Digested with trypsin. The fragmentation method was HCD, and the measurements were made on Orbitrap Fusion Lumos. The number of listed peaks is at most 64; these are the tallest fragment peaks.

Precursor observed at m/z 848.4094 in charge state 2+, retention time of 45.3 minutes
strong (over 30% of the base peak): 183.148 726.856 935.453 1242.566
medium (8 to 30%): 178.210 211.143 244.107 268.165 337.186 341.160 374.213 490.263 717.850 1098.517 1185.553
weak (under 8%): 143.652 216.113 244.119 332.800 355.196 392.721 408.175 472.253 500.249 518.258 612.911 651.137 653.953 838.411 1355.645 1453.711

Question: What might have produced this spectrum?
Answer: GWPIGSYPTYAEAQR (very strong, 99%)

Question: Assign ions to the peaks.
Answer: 183.148 internal PI-CO, 211.143 internal PI, 216.113 a2, 244.107 b2, 268.165 internal PIG, 341.160 b3, 355.196 internal PIGS, 374.213 y3, 518.258 internal PIGSY, 717.850 y13-H2O²⁺, 726.856 y13²⁺, 935.453 y8, 1098.517 y9, 1185.553 y10, 1242.566 y11, 1355.645 y12

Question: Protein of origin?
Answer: Transmembrane protein (MSMEI_4935, I7GEP4), residues 29 to 43; it is shared, with other genes numbering 1.

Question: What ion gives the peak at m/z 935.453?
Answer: Peak at m/z 935.453, assigned y8: the last 8 residues (PTYAEAQR), charge 1+.

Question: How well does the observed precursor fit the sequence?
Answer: Referenced to the computed m/z of 848.4099, the error is -0.6 ppm.

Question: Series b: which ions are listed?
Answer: b2 and b3.